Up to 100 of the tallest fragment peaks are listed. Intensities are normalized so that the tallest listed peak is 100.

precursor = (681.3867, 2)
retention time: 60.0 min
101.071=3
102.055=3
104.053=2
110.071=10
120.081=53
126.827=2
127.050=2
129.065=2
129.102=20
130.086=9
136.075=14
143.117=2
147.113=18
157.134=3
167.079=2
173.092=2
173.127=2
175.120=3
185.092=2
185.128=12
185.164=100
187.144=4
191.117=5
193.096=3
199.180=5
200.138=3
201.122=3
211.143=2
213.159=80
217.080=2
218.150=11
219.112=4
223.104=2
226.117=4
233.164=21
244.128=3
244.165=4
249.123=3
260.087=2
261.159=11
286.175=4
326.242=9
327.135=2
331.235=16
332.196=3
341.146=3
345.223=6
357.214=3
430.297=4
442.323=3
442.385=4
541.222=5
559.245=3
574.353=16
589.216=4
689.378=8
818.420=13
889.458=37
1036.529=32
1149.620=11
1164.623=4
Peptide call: VIIFAEDGSVLAK
ID confidence: 0.99
Molecular formula: C63H104N14O19 | Theoretical neutral mass: 1360.7602 Da | Mass error: -1.0 ppm | Share of listed intensity explained: 82% | Cleavages seen: 10 of 12 | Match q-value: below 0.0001 | From protein: Carbohydrate kinase (HMPREF9195_01990, A0AA87NNJ4) | Residues: 21-33 | Neutral mass: 1360.759 Da
Matched peaks:
m/z 147.113: y1
m/z 218.150: y2
m/z 331.235: y3
m/z 430.297: y4
m/z 574.353: y6
m/z 689.378: y7
m/z 818.420: y8
m/z 889.458: y9
m/z 1036.529: y10
m/z 1149.620: y11
m/z 213.159: b2
m/z 326.242: b3
m/z 129.102: y1-H2O
m/z 130.086: y1-NH3
m/z 200.138: y2-H2O
m/z 201.122: y2-NH3
m/z 185.164: a2
m/z 157.134: internal LA-CO
m/z 185.128: internal LA
m/z 191.117: internal FA-CO
m/z 219.112: internal FA
m/z 226.117: internal GSV-H2O
m/z 233.164: internal IF-CO
m/z 244.128: internal GSV
m/z 260.087: internal DGS
m/z 261.159: internal IF
m/z 332.196: internal IFA
m/z 357.214: internal GSVL
m/z 102.055: E immonium
m/z 120.081: F immonium

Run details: Enzyme: trypsin. The spectra were recorded on Q Exactive.